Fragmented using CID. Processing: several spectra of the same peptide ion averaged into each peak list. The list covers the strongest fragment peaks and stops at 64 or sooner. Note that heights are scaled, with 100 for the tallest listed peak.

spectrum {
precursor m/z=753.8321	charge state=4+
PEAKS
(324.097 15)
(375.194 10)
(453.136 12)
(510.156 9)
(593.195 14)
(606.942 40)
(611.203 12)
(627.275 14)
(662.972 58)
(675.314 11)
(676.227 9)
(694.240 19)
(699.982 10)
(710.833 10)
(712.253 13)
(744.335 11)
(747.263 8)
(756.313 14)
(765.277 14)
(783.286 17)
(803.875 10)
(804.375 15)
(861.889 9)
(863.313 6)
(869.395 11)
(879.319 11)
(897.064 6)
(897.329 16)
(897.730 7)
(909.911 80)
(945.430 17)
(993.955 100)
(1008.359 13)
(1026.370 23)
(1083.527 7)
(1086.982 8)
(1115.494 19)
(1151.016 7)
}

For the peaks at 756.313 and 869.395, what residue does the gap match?
The separation is 113.082, consistent with leucine or isoleucine (L/I) at residue mass 113.084.

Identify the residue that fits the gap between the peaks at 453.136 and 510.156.
Peak-to-peak difference 57.020; matches glycine (G), residue mass 57.021.

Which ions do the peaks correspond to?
{"993.955": "y17²⁺", "909.911": "y15²⁺", "662.972": "y17³⁺", "606.942": "y15³⁺", "1026.370": "b10", "694.240": "b6-H2O", "1115.494": "y20²⁺", "945.430": "y16²⁺", "783.286": "b7", "897.329": "b9", "804.375": "y13²⁺ M+1", "324.097": "b2", "765.277": "b7-H2O", "756.313": "y6", "593.195": "b5-H2O", "627.275": "y5", "1008.359": "b10-H2O", "712.253": "b6", "611.203": "b5", "453.136": "b3", "675.314": "y11²⁺", "879.319": "b9-H2O", "869.395": "y7", "803.875": "y13²⁺", "375.194": "y3", "710.833": "y12²⁺", "510.156": "b4", "1086.982": "y19²⁺", "1151.016": "y21²⁺", "1083.527": "y9", "897.064": "y25³⁺"}

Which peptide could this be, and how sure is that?
YC(cam)EGTTAGGEPAPDWAHETLLEHDAER (prob. 0.99)

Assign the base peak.
The peak at m/z 993.955 comes from y17²⁺, that is, the last 17 residues (PAPDWAHETLLEHDAER), charge 2+.

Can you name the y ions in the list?
y3, y5, y6, y7, y9, y11, y12, y13, y15, y16, y17, y19, y20, y21 and y25.

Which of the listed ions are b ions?
b2, b3, b4, b5, b6, b7, b9 and b10.